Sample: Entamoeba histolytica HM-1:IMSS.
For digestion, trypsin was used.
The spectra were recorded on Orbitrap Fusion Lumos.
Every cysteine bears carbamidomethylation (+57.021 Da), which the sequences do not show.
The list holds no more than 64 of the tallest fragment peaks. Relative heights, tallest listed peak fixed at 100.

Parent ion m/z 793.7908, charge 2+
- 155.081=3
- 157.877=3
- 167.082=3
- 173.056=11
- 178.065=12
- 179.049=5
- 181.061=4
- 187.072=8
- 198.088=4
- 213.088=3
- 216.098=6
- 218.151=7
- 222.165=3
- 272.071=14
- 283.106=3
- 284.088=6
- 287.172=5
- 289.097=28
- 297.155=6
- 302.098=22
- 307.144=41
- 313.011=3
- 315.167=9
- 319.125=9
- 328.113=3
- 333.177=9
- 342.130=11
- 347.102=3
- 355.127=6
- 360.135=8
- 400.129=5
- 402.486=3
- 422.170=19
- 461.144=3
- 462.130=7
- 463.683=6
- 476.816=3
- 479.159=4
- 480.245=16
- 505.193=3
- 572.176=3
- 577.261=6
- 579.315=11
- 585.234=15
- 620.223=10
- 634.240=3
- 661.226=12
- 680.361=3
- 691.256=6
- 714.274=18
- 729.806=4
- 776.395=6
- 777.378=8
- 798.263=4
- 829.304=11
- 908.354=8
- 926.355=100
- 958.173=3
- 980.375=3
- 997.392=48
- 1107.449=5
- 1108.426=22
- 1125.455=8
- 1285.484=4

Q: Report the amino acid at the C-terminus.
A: Lysine, i.e. K.

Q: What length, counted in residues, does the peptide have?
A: Peptide length = 13 residues.

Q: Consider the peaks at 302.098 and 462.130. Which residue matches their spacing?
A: Here the gap is 160.032, a match for cysteine (C) with carbamidomethylation with its residue mass of 160.031.

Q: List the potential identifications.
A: DGECQAPDEYDCK
How sure: firm

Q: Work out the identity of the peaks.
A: y2 at 307.144, y3 at 422.170, y4 at 585.234, y5 at 714.274, y6 at 829.304, y7 at 926.355, y7^2 at 463.683, y8 at 997.392, y9 at 1125.455, y10 at 1285.484, b2 at 173.056, b3 at 302.098, b4 at 462.130, b6 at 661.226, y7-H2O at 908.354, y8-NH3 at 980.375, y9-H2O at 1107.449, y9-NH3 at 1108.426, y10-H2O^2 at 634.240, b3-H2O at 284.088, b5-H2O at 572.176, internal GE at 187.072, internal PD at 213.088, internal CQ at 289.097, internal QAP at 297.155, internal PDE at 342.130, internal GEC at 347.102, internal CQA at 360.135, internal PDEY at 505.193, internal PDEYD at 620.223